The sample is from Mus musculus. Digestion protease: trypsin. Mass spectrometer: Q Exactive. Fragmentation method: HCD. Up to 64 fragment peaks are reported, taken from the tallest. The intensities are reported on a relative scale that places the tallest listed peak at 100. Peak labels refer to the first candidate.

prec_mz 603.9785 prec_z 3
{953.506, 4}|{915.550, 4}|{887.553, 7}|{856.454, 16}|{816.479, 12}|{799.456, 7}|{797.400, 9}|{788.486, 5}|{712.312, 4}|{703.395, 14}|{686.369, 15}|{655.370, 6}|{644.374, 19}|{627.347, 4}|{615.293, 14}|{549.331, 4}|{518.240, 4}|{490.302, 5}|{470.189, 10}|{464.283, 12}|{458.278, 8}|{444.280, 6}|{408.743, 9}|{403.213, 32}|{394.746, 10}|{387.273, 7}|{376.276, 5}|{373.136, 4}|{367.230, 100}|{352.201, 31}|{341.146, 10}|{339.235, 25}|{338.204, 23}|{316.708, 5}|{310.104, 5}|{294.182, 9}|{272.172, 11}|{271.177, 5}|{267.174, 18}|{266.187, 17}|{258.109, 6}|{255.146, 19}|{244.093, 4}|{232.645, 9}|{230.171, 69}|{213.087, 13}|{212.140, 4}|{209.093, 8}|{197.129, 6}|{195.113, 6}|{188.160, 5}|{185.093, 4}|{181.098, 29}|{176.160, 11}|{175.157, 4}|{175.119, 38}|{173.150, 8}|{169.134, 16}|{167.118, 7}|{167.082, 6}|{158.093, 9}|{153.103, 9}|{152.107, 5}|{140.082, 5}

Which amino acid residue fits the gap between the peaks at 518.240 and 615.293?
The interval measures 97.053 and matches proline (P), residue mass 97.053.

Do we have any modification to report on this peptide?
Yes; a TMT 6/10/11-plex tag on the N-terminus and phosphorylation on S8.

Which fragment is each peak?
y1 +R at 175.119, y2 +P at 272.172, y3 +M at 403.213, y4 +D at 518.240, y5 +P at 615.293, b4 at 703.395, b4++ at 352.201, b5 +L at 816.479, b5++ at 408.743, b6 +V at 915.550, b6++ at 458.278, y1-NH3 at 158.093, y2-NH3 at 255.146, y7-H3PO4 at 797.400, b4-NH3 at 686.369, b5-NH3 at 799.456, b8-H3PO4++ at 549.331, b10-H3PO4++ at 655.370, a5 at 788.486, a6 at 887.553, whole tag at 230.171

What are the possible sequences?
1. (+229.16)-RSTELVLS(+79.97)PDMPR - 99%

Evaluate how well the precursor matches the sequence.
Calc. m/z 603.9759, error +4.3 ppm.

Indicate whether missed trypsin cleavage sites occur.
1 missed, following R1.

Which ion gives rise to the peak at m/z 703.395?
Identity of m/z 703.395: b4 - the first 4 residues (RSTE), charge 1+.

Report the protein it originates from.
RB1-inducible coiled-coil protein 1 (Rb1cc1, Q9ESK9), residues 236 to 248.